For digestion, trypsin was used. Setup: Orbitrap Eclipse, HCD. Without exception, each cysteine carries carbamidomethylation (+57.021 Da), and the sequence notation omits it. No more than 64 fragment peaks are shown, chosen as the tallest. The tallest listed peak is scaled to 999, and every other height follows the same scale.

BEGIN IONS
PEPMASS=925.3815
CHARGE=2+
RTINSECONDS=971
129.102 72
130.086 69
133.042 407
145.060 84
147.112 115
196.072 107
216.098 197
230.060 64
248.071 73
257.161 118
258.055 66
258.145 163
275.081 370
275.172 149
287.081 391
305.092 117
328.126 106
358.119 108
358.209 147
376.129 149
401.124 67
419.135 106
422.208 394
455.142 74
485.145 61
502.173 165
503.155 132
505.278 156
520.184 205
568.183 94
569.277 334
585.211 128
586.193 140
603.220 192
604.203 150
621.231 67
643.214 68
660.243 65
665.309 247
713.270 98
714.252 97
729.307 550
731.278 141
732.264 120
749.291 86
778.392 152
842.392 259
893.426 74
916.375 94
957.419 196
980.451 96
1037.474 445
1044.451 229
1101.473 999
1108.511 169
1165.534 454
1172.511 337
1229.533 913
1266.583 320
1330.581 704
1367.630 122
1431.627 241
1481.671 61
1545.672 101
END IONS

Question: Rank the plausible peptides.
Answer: GSCNTTGAGSDICFM(ox)QK (confidence 0.99)

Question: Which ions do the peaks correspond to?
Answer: y1-H2O+ (129.102); y1-NH3+ (130.086); immonium C(cam) (133.042); b2+ (145.060); y1+ (147.112); NT internal (216.098); SC-H2O internal (230.060); SC internal (248.071); y2-H2O+ (257.161); y2-NH3+ (258.145); CN internal (275.081); y2+ (275.172); b3-H2O+ (287.081); b3+ (305.092); CNT-H2O internal (358.119); y3-CH4SO+ (358.209); CNT internal (376.129); b4-H2O+ (401.124); b4+ (419.135); y3+ (422.208); CFM(ox) internal (455.142); b5-H2O+ (502.173); b5-NH3+ (503.155); y4-CH4SO+ (505.278); b5+ (520.184); y4+ (569.277); b6-H2O+ (603.220); b6-NH3+ (604.203); b6+ (621.231); b7-H2O+ (660.243); y5-CH4SO+ (665.309); y5+ (729.307); b8-H2O+ (731.278); b8-NH3+ (732.264); b8+ (749.291); y6-CH4SO+ (778.392); y6+ (842.392); y7-CH4SO+ (893.426); p-H2O++ (916.375); y7+ (957.419); y8-CH4SO+ (980.451); y9-CH4SO+ (1037.474); y8+ (1044.451); y9+ (1101.473); y10-CH4SO+ (1108.511); y11-CH4SO+ (1165.534); y10+ (1172.511); y11+ (1229.533); y12-CH4SO+ (1266.583); y12+ (1330.581); y13-CH4SO+ (1367.630); y13+ (1431.627); y14-CH4SO+ (1481.671); y14+ (1545.672)

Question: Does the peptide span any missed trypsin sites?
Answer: Missed cleavages: none.

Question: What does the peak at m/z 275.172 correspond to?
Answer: m/z 275.172 = y2+; the last 2 residues (QK), charge 1+.

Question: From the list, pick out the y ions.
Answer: y1, y2, y3, y4, y5, y6, y7, y8, y9, y10, y11, y12, y13 and y14.